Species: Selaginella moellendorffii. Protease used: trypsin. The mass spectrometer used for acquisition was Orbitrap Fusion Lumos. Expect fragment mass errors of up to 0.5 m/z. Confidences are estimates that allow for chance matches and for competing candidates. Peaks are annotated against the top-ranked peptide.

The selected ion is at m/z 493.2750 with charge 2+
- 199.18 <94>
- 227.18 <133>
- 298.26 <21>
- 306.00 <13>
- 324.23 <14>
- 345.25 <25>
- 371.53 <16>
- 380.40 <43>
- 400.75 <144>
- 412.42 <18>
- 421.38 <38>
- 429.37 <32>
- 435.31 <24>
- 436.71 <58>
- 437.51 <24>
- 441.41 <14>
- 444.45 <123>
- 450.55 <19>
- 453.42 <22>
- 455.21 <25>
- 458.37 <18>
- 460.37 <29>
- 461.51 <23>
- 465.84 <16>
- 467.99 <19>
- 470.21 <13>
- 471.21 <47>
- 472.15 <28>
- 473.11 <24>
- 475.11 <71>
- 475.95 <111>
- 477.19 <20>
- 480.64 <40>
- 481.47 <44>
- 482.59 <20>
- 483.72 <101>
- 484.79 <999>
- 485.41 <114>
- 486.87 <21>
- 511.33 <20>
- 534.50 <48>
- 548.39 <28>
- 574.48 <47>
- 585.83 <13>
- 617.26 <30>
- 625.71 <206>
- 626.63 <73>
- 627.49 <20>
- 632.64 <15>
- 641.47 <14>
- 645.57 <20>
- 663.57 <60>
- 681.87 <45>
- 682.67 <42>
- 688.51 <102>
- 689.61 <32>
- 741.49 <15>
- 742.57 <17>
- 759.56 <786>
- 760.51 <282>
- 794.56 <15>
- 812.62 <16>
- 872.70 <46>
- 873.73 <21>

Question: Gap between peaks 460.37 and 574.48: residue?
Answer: The distance between the peaks is 114.11, which fits the residue mass of asparagine (N), 114.04.

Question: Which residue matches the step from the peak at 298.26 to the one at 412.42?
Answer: The gap amounts to 114.16; the matching residue is asparagine (N) at residue mass 114.04.

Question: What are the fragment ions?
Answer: 227.18 [b2] | 298.26 [b3] | 380.40 [y7^2] | 412.42 [b4] | 460.37 [y4] | 574.48 [y5] | 688.51 [y6] | 689.61 [y6+i] | 759.56 [y7] | 760.51 [y7+i] | 872.70 [y8] | 873.73 [y8+i]

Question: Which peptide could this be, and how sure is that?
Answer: ILANNDGLR
Conf.: 99%

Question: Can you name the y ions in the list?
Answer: y4, y5, y6, y7 and y8.